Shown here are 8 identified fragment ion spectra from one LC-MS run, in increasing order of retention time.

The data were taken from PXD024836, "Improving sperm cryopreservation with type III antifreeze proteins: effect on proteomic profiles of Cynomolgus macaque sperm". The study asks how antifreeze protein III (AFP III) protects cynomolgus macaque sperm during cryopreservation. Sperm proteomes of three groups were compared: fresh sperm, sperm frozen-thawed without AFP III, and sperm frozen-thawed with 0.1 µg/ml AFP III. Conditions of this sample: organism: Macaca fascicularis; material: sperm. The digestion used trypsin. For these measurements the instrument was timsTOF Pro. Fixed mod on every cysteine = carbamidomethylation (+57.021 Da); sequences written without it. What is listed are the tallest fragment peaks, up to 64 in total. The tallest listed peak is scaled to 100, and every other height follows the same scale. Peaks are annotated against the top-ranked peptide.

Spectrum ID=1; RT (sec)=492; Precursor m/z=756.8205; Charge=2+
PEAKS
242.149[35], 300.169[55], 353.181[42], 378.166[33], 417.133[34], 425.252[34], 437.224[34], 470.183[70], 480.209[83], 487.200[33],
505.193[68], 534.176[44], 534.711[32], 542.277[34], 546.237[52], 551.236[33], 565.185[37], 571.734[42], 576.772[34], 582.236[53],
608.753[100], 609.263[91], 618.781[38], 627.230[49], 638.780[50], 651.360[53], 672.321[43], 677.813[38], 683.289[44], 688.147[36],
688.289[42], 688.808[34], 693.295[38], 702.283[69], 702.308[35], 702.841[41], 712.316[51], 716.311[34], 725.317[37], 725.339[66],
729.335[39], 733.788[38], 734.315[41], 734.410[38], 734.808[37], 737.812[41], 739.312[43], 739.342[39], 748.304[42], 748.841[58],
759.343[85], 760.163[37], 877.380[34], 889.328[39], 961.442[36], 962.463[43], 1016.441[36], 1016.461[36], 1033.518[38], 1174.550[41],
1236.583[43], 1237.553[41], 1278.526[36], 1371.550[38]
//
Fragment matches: 480.209 y4 | 1236.583 y10 | 618.781 y10^2 | 534.176 b4 | 962.463 y8-17 | 1016.441 b8-17 | 748.304 precursor-17^2
First choice: M(+15.99)EQEEELKDMSK - 0.90
Monoisotopic mass: 1511.6484 Da; Precursor mass error: -14.5 ppm; Explained intensity: 11%

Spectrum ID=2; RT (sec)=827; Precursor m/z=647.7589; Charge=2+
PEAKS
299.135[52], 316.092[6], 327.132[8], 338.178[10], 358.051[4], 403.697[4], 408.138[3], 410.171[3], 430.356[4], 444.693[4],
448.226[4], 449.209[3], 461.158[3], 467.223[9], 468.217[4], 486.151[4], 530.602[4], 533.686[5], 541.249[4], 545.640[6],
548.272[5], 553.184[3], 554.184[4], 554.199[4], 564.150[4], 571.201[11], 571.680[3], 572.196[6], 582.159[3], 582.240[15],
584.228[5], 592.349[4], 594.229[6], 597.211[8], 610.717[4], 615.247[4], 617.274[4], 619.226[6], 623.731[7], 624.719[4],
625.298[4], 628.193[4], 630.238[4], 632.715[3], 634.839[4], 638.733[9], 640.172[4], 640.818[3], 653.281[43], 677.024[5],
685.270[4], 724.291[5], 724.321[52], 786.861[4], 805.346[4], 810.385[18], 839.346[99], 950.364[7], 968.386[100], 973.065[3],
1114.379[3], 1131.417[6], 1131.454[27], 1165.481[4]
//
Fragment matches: 338.178 y2 +YR | 467.223 y3 +E | 582.240 y4 +D | 653.281 y5 +A | 724.321 y6 +A | 839.346 y7 +D | 968.386 y8 +E | 1131.454 y9 +Y | 327.132 b2 +YY | 571.201 b4 +ED | 449.209 y3-18 | 950.364 y8-18 | 553.184 b4-18 | 299.135 a2 | 408.138 int(YED)
First choice: YYEDAADEYR - 0.99
Monoisotopic mass: 1293.5150 Da; Precursor mass error: -9.0 ppm; Explained intensity: 66%

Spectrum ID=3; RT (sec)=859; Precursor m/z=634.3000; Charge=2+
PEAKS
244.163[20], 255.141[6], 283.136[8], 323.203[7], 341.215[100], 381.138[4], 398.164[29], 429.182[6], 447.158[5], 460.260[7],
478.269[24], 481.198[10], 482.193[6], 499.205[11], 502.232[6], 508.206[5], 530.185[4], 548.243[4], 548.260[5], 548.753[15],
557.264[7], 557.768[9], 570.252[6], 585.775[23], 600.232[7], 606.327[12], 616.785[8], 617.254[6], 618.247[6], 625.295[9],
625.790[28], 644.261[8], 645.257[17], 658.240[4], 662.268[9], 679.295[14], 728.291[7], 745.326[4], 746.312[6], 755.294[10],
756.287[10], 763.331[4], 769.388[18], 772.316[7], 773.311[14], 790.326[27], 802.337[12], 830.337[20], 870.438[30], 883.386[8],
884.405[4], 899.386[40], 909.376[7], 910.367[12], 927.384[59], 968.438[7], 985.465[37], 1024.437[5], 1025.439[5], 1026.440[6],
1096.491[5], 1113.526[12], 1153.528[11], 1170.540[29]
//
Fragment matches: 244.163 y2 +PK | 341.215 y3 +P | 830.337 b8 | 927.384 b9 +P | 1024.437 b10 +P | 323.203 y3-18 | 557.264 y11-17^2 | 909.376 b9-18 | 802.337 a8 | 899.386 a9 | 625.295 precursor-18^2 | 625.790 precursor-17^2 | 557.768 y11-17^2+i | 1025.439 b10+i | 1026.440 b10+2i
First choice: HWSSSSASPPPK - 0.90
Monoisotopic mass: 1266.5993 Da; Precursor mass error: -10.9 ppm; Explained intensity: 38%

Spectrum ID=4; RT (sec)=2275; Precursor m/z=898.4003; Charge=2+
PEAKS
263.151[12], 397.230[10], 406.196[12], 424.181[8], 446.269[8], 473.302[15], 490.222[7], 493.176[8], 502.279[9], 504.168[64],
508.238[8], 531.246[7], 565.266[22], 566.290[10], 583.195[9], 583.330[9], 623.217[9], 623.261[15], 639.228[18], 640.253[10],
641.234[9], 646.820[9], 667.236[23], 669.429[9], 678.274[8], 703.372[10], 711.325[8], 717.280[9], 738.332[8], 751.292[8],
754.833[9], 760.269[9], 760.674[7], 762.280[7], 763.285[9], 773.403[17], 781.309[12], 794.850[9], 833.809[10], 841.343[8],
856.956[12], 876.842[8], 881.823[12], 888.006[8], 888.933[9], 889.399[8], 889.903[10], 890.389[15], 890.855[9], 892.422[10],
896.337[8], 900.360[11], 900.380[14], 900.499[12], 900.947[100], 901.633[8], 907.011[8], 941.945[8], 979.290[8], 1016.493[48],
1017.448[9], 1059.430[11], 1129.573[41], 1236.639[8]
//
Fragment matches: 473.302 y4 | 773.403 y7 +AND | 1016.493 y9 +DQ | 1129.573 y10 +L | 646.820 y11^2 +Y | 504.168 b4 | 667.236 b5 +Y | 763.285 b6-17 | 889.399 precursor-18^2 | 889.903 precursor-17^2 | 406.196 int(EYL)
First choice: MENEYLDQANDVINK - 0.90
Monoisotopic mass: 1794.8094 Da; Precursor mass error: -13.0 ppm; Explained intensity: 29%

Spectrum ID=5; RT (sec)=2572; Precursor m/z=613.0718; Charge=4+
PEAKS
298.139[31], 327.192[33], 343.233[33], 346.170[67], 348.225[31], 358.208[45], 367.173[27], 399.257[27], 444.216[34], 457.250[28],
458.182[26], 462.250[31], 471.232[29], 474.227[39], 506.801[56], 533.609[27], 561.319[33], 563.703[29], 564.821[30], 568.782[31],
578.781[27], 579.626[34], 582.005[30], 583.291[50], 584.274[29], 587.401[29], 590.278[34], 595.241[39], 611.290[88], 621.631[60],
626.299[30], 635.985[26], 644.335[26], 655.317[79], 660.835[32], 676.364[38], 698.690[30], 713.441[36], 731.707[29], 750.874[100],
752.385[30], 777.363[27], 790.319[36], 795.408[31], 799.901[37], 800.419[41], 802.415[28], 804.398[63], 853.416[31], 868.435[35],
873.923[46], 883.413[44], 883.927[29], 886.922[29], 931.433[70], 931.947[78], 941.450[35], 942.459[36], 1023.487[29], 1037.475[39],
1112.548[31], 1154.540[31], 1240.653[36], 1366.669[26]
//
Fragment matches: 462.250 y4 | 561.319 y5 +V | 804.398 y7 +EN | 941.450 y8 +H | 471.232 y8^2 | 750.874 y13^2 | 931.947 y16^2 +QHP | 621.631 y16^3 | 655.317 y17^3 +T | 358.208 b6^2 | 942.459 y8+i
First choice: KLPFTQHPEIFGLHENVDISK - 0.90
Monoisotopic mass: 2448.2801 Da; Precursor mass error: -9.0 ppm; Explained intensity: 24%

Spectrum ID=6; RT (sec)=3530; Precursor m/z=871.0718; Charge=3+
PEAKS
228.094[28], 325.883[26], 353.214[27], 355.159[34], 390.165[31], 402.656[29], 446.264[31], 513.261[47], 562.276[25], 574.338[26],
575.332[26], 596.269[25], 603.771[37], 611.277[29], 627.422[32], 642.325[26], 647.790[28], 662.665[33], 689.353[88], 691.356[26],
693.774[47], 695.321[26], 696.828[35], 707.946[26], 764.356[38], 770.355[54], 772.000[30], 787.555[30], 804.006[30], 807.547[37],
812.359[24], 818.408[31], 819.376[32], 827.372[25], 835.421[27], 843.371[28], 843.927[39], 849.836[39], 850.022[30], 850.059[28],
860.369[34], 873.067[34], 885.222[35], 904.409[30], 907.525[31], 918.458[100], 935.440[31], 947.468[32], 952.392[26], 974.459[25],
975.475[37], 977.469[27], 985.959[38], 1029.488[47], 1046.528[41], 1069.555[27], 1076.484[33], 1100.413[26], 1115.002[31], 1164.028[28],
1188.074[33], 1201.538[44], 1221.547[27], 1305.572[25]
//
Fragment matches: 446.264 y4 | 574.338 y5 +Q | 689.353 y6 +D | 918.458 y8 +TQ | 1046.528 y9 +Q | 603.771 y10^2 +C | 696.828 y12^2 +VS | 819.376 y15^2 +SAS | 985.959 y17^2 +FW | 513.261 b6 | 974.459 b9 +QFW | 1029.488 y9-17 | 1076.484 y19-18^2 | 1201.538 b12-18
First choice: DGLVGAQFWSASVSCQTQDQTAVR - 0.90
Monoisotopic mass: 2610.2133 Da; Precursor mass error: -7.5 ppm; Explained intensity: 29%

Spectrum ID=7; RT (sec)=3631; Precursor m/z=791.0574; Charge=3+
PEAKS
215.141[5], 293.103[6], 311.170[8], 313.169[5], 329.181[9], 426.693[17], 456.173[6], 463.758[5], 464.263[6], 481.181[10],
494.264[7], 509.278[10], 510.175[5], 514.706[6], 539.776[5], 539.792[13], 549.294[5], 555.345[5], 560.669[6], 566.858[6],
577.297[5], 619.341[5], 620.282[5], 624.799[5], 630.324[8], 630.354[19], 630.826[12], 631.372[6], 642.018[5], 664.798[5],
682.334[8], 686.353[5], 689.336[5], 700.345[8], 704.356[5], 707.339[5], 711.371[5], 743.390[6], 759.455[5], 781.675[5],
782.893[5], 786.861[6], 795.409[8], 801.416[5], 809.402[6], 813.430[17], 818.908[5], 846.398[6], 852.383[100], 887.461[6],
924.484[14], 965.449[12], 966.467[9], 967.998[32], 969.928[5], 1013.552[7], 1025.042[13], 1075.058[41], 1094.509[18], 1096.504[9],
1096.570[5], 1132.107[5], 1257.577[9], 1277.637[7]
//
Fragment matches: 852.383 y7 | 426.693 y7^2 | 965.449 y8 +L | 1094.509 y9 +E | 1257.577 y10 +Y | 700.345 b6 | 813.430 b7 +L | 1013.552 b9 +LS | 1277.637 b11 +TY | 620.282 y10-18^2 | 682.334 b6-18 | 795.409 b7-18 | 1096.570 b10-18 | 311.170 int(QSL-18) | 329.181 int(QSL)
First choice: IIEEQSLLSTYELPSCYPTK - 0.90
Monoisotopic mass: 2370.1665 Da; Precursor mass error: -6.8 ppm; Explained intensity: 38%

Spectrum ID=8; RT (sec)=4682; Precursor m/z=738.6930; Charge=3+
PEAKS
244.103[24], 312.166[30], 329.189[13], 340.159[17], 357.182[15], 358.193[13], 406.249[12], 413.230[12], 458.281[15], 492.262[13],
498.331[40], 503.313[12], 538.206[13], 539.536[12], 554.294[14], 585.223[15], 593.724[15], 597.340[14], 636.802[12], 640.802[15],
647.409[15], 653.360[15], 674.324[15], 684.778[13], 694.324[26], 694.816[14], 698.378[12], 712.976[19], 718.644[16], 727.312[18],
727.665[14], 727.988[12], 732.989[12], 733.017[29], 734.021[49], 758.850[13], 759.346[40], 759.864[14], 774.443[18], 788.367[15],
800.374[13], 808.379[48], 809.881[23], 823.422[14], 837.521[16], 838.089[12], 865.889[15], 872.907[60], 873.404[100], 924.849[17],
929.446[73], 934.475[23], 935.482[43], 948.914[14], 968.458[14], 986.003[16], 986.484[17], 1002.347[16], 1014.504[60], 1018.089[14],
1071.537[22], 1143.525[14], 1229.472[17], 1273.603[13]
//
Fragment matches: 498.331 y4 | 774.443 y6 +EF | 934.475 y7 +C | 1071.537 y8 +H | 1273.603 y10 +MA | 694.324 y11^2 +N | 758.850 y12^2 +E | 808.379 y13^2 +V | 872.907 y14^2 +E | 929.446 y15^2 +I | 986.003 y16^2 +I | 1014.504 y17^2 +G | 244.103 b2 +WG | 357.182 b3 +I | 698.378 b6 +IEV | 1143.525 b10 | 640.802 b11^2 +H | 329.189 a3 | 733.017 precursor-17^3 | 873.404 y14^2+i
First choice: WGIIEVENMAHCEFPLLR - 0.99
Monoisotopic mass: 2213.0762 Da; Precursor mass error: -8.6 ppm; Explained intensity: 46%